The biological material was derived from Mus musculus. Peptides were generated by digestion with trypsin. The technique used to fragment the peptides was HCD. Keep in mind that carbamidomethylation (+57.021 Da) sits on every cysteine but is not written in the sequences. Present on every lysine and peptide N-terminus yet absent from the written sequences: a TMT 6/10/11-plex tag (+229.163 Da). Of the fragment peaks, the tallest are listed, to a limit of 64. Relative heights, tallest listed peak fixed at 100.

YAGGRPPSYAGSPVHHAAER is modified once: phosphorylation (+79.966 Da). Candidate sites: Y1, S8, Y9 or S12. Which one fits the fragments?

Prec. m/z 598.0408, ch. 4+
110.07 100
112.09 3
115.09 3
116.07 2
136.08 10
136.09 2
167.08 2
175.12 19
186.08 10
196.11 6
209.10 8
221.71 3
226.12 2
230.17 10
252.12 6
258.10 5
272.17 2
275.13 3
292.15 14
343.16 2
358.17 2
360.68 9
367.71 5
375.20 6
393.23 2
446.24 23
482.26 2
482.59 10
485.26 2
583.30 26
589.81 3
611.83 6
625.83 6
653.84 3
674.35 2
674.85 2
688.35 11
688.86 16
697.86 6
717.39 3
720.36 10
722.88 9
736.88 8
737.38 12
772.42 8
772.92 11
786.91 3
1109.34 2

Fits S12, not Y9: b9++ at 589.81 and b11++ at 653.84. b9++ at 589.81 and b11++ at 653.84: consistent with S12, not with S8. Ion(s) b5++ at 367.71, b9++ at 589.81 and b11++ at 653.84: match for S12, no match for Y1. Site: S12. Peptide: YAGGRPPSYAGS[Phospho]PVHHAAER.

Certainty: confident, 98%
Identified fragments:
110.07	imm. H
583.30	y5
446.24	y4
175.12	y1
688.86	b12-H3PO4++ M+1
292.15	y5++
737.38	b13-H3PO4++ M+1
688.35	b12-H3PO4++
230.17	whole tag
720.36	y6
136.08	imm. Y
360.68	y6++
209.10	int HA
736.88	b13-H3PO4++
375.20	y3
367.71	b5++
653.84	b11++
112.09	imm. R-NH3
717.39	b5-NH3
275.13	int HH
589.81	b9++
393.23	b1
358.17	y3-NH3